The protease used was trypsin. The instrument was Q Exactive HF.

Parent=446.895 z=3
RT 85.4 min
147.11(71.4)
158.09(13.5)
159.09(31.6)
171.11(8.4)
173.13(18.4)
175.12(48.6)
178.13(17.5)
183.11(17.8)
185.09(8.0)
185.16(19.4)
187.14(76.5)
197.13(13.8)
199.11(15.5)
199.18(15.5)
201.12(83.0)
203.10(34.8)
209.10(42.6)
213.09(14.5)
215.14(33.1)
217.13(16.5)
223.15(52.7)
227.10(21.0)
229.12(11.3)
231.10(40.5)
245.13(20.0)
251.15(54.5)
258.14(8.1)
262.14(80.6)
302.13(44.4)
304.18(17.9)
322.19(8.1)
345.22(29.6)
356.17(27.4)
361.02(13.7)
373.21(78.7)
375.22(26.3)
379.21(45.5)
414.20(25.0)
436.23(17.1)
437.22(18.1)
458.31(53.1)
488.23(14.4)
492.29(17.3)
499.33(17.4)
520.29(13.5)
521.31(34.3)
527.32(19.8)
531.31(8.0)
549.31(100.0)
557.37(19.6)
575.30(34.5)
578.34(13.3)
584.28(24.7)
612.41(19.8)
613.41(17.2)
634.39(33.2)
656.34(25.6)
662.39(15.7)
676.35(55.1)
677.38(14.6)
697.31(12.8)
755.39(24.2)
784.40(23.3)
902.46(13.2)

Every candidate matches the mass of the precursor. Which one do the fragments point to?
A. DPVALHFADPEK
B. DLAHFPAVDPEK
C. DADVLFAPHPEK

B
The b and y ion matches total 4 for A, 8 for B and 2 for C.

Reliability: secure, 99%
Annotation:
ion	m/z
y1	147.11
a2	201.12
b2	229.12
y2-H2O	258.14
y3	373.21
b4	437.22
y4	488.23
b5	584.28
y7	755.39
y8	902.46